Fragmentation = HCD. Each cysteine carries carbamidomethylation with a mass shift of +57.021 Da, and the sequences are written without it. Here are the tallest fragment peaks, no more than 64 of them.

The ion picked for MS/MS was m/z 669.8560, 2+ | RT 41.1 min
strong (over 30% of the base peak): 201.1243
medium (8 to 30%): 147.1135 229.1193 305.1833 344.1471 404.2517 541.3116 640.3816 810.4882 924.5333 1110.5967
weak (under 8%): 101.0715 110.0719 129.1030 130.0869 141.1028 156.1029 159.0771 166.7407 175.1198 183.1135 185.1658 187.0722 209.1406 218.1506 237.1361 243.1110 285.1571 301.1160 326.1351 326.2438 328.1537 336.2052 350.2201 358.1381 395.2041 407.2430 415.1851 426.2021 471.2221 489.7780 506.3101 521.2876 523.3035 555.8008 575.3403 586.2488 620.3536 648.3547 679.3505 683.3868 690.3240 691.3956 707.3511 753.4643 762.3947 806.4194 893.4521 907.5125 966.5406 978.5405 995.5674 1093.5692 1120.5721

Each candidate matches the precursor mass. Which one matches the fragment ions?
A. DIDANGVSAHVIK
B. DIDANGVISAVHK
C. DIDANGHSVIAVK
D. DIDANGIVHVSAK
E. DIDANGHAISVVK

The peptide is DIDANGIVHVSAK (D). Matched b and y ions per candidate: 11 for A, 12 for B, 11 for C, 16 for D and 11 for E.

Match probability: 0.99
Identified fragments:
110.0719  imm(H)
129.1030  y1-H2O
130.0869  y1-NH3
147.1135  y1
159.0771  internal SA
187.0722  internal DA
201.1243  a2
209.1406  internal VH-CO
218.1506  y2
229.1193  b2
237.1361  internal VH
243.1110  internal ANG
285.1571  internal NGI
301.1160  internal DAN
305.1833  y3
326.1351  b3-H2O
336.2052  internal VHV
344.1471  b3
350.2201  internal IVH
358.1381  internal DANG
395.2041  internal HVSA
404.2517  y4
407.2430  internal GIVH
415.1851  b4
489.7780  y10-NH3²⁺
523.3035  y5-H2O
541.3116  y5
555.8008  y11²⁺
586.2488  b6
640.3816  y6
753.4643  y7
810.4882  y8
907.5125  y9-NH3
924.5333  y9
978.5405  y10-NH3
995.5674  y10
1093.5692  y11-NH3
1110.5967  y11